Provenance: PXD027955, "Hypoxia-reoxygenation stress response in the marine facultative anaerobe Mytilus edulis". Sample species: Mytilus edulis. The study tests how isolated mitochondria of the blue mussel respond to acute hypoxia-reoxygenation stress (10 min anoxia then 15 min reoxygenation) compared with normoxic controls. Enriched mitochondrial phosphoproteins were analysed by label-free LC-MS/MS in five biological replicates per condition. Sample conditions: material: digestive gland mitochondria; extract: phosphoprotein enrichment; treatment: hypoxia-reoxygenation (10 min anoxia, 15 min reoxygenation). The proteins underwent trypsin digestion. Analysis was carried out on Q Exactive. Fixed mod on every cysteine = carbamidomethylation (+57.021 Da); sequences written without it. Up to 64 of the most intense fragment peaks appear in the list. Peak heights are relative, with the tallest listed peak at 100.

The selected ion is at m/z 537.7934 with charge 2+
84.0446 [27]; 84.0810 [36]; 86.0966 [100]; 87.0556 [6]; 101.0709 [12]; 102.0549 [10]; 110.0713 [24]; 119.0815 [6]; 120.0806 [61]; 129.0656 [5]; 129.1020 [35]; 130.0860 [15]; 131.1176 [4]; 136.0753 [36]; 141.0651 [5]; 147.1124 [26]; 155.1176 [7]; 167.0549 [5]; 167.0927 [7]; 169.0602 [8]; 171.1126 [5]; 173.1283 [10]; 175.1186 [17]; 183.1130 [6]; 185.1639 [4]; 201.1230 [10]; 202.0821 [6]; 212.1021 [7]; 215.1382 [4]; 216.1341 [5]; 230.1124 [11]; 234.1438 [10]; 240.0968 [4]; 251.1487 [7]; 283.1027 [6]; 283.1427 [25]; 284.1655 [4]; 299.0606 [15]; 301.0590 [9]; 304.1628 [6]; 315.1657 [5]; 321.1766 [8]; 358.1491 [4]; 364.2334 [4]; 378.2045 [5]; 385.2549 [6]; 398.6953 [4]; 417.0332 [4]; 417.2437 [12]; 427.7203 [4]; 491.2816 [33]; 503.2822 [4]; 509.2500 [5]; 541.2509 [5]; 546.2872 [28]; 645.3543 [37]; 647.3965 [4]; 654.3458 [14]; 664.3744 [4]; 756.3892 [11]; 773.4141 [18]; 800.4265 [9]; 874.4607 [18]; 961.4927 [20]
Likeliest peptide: LSTQVEIER
P(correct): 99%
Modifications: none
Formula: C45H79N13O17
Mass error: +0.5 ppm
Explained intensity: 40%
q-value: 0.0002
Protein: SH3KBP1 (MEDL_15033, A0A8S3R1A4)
Protein positions: 425-433
Measured neutral mass: 1073.572 Da
Fragment ions: 84.0446 is immonium E-H2O, 86.0966 is immonium L/I, 101.0709 is immonium Q, 102.0549 is immonium E, 173.1283 is a2, 175.1186 is y1, 183.1130 is b2-H2O, 201.1230 is b2, 304.1628 is y2, 378.2045 is y6-H2O^2, 417.2437 is y3, 546.2872 is y4, 645.3543 is y5, 756.3892 is y6-NH3, 773.4141 is y6, 874.4607 is y7, 961.4927 is y8